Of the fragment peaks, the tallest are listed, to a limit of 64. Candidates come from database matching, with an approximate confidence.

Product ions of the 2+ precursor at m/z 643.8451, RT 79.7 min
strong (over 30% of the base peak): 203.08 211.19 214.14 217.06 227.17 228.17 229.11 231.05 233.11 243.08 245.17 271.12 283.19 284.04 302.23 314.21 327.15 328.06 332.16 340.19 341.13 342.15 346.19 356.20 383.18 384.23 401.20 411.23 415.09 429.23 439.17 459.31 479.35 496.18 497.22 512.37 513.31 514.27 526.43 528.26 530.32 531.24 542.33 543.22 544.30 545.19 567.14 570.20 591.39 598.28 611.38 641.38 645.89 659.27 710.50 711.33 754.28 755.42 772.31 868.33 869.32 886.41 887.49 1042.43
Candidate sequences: {"TEDLAELNVGLL": "99%"}
Chemical formula: C56H95N13O21
Error: -0.7 ppm
Bonds covered: 9 of 11
Observed mass: 1285.676 Da
Peptide ends: one end was not made by the enzyme
Stretches of unproven order: T1-E2
Assignments:
- y(2), 245.17
- b(2), 231.05
- b(3), 346.19
- b(8), 886.41
- b(6), 659.27
- b(4), 459.31
- a(2), 203.08
- b(7), 772.31
- b(5), 530.32
- y(4), 401.20
- y(3), 302.23
- b(8) 13C, 887.49
- y(2)-H2O, 227.17
- b(10), 1042.43

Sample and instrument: Sample: Arabidopsis thaliana. The sample: genotype: DCS6 overexpression (YFP tag); treatment: immunoprecipitation bait DCS6 (YFP tag). The digesting enzyme was trypsin. The fragmentation method was HCD, and the measurements were made on Orbitrap Fusion. Fragment m/z values are accurate only to about 0.5.